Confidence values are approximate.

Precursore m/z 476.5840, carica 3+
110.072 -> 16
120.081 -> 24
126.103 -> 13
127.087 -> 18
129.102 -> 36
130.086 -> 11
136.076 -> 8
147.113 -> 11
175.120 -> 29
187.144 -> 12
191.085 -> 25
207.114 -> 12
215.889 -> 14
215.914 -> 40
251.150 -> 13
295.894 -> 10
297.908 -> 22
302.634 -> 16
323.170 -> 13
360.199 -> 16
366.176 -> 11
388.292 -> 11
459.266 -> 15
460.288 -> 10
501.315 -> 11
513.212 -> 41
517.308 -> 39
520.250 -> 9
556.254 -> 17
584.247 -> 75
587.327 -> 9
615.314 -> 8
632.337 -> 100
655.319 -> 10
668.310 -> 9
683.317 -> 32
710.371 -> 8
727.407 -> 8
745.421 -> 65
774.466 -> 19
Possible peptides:
1. HLDM[Oxidation]AVLDGSVVR, 99%
Mods: oxidation on M4
Formula: C60H102N18O20S
Precursor mass error: +4.4 ppm
Source protein: Uncharacterized protein (LOC100827723, I1IQE0)
Residues: 181-193
Order not fixed by the main ion series: H1-L2, S10-V12
Ions assigned: y1 (175.12), y4 (460.29), y5 (517.31), y6 (632.34), y7 (745.42), b2 (251.15), b3 (366.18), b4 (513.21), b5 (584.25), b6 (683.32), y6-NH3 (615.31), y7-H2O (727.41), b5-CH4SO (520.25), a5 (556.25), a6 (655.32), immonium H (110.07)

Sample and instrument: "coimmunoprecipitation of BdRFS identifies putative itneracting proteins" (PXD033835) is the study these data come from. Origin (species): Brachypodium distachyon. Conditions of this sample: material: leaf; health: healthy; extract: co-immunoprecipitation eluate, in-gel trypsin digest. Peptides were generated by digestion with trypsin. Measured on Q Exactive HF (HCD).